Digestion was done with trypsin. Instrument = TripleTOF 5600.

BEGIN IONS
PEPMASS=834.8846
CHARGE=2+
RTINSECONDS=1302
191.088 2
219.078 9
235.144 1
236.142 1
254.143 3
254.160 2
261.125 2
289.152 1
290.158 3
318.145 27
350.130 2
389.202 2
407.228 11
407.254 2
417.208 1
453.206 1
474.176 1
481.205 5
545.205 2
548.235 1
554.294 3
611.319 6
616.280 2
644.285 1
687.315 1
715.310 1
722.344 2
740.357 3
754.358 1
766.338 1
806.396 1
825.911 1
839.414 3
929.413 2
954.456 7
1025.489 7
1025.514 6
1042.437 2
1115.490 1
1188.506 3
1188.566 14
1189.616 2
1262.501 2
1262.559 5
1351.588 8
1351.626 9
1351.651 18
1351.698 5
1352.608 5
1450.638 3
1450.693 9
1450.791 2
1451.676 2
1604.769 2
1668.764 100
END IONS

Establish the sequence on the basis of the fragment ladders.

The precursor at m/z 834.8846 with charge 2+ has a neutral mass of 1667.755 Da.

y ions in order from the C-terminus, measured from water plus a proton (19.018):
y? 407.228: +388.210 = an unresolved gap
y? 554.294: +147.066 = F
y? 611.319: +57.025 = G
y? 740.357: +129.038 = E
y? 839.414: +99.057 = V
y? 954.456: +115.042 = D
y? 1025.489: +71.033 = A
y? 1188.566: +163.077 = Y
y? 1351.626: +163.060 = Y
y? 1450.693: +99.067 = V
From the last y ion up to MH+: 218.07 = a mass that would fit A + M(+15.99), or M + S

b series, N-terminal end first, starting from the mass of a proton (1.007):
b2 219.078: +218.071 = a mass that would fit A + M(+15.99), or M + S
b3 318.145: +99.067 = V
b4 481.205: +163.060 = Y
b5 644.285: +163.080 = Y
b6 715.310: +71.025 = A
b8 929.413: +214.103 = a mass that would fit D + V
b? 1115.490: +186.077 = a mass that would fit W, or A + D, or E + G
b? 1262.559: +147.069 = F
Between the last b ion and the whole peptide (MH+ - H2O): 388.19 = an unresolved gap

From these steps alone: (218.071 Da)VYYADVEGF(388.210 Da).

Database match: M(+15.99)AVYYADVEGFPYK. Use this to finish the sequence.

Gap 218.071 -> M(+15.99)A (218.073)
Gap 388.210 -> PYK (388.211)
Total: 1667.754 Da calculated, 1667.755 Da from the precursor.

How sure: firm
Peak assignments: a2 (191.09), b2 (219.08), a3 (290.16), b3 (318.15), y3 (407.23), b4 (481.21), y4 (554.29), y5 (611.32), a5 (616.28), b5 (644.29), a6 (687.32), b6 (715.31), y6-H2O (722.34), y6 (740.36), b7-CH4SO (766.34), y7 (839.41), b8 (929.41), y8 (954.46), y9 (1025.49), b10 (1115.49), y10 (1188.57), b11 (1262.56), y11 (1351.63), y12 (1450.69), precursor (1668.76)